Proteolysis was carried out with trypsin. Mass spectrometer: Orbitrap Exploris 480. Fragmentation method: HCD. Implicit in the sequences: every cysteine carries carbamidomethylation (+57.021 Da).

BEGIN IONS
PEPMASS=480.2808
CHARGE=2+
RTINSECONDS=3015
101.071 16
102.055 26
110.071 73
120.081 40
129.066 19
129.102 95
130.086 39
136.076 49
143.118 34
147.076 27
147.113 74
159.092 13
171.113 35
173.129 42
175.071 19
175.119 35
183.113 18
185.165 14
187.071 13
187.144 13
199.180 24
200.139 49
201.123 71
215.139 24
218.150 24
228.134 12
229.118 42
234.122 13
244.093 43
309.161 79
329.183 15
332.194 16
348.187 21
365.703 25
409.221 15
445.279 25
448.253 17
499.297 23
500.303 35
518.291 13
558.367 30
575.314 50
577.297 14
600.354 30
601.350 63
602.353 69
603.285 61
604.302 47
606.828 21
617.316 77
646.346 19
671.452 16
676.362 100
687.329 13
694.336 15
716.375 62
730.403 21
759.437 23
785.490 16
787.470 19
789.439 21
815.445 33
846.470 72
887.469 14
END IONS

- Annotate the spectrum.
  147.11 = y1, 348.19 = y4, 518.29 = y6, 575.31 = y7, 676.36 = y8, 789.44 = y9, 846.47 = y10, 171.11 = b2, 499.30 = b6, 129.10 = y1-H2O, 130.09 = y1-NH3, 143.12 = a2, 228.13 = internal GGI, 329.18 = internal GITG

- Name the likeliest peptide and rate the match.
  IGITGGIGSGK
ID confidence: 0.99

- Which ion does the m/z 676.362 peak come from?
  The ion y8 gives the peak at m/z 676.362; it corresponds to the last 8 residues (TGGIGSGK), charge 1+.